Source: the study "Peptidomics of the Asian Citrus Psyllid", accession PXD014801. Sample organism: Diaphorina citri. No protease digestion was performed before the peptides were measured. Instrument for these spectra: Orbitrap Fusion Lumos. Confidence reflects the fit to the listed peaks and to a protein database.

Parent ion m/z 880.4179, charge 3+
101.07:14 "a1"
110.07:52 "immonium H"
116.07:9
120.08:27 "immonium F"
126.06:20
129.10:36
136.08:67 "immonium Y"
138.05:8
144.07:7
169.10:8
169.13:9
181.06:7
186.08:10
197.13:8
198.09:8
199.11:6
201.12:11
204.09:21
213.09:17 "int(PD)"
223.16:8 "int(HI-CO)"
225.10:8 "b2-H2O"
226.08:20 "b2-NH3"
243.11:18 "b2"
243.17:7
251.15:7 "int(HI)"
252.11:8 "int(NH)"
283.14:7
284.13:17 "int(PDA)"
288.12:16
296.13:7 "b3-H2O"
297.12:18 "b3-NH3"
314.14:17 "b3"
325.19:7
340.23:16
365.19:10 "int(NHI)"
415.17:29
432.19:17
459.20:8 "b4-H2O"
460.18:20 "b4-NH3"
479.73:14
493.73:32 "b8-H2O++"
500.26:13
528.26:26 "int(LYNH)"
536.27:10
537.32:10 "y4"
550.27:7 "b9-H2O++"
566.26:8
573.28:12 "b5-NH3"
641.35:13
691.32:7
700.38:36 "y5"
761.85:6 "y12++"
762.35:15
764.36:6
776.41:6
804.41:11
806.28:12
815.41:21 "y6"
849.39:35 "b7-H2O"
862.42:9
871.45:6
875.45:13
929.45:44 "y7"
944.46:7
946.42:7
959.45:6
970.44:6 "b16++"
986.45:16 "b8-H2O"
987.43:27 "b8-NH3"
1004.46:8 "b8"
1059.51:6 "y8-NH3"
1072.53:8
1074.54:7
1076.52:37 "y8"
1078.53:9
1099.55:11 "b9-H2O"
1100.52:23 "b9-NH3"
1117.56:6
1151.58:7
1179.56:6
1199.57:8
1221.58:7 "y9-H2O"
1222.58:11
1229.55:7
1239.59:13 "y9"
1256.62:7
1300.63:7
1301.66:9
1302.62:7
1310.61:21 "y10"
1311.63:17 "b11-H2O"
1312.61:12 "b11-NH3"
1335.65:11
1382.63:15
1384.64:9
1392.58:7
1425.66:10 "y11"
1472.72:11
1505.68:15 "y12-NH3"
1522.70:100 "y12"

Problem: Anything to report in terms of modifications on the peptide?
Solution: Yes. What should be reported: amidation on the C-terminus.

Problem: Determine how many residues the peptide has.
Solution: Its length is 21 residues.

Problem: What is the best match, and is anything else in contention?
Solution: QNAYLYNHIPDAYFNDYSRYL-(-0.98) (prob. 99%)

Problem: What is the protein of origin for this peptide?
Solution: Prohormone-2-like (LOC103508851, A0A3Q0IS93), residues 109 to 129.

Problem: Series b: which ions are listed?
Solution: b2, b3, b8 and b16.

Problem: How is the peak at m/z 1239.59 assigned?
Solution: That peak, m/z 1239.59, is y9: the last 9 residues (YFNDYSRYL), charge 1+.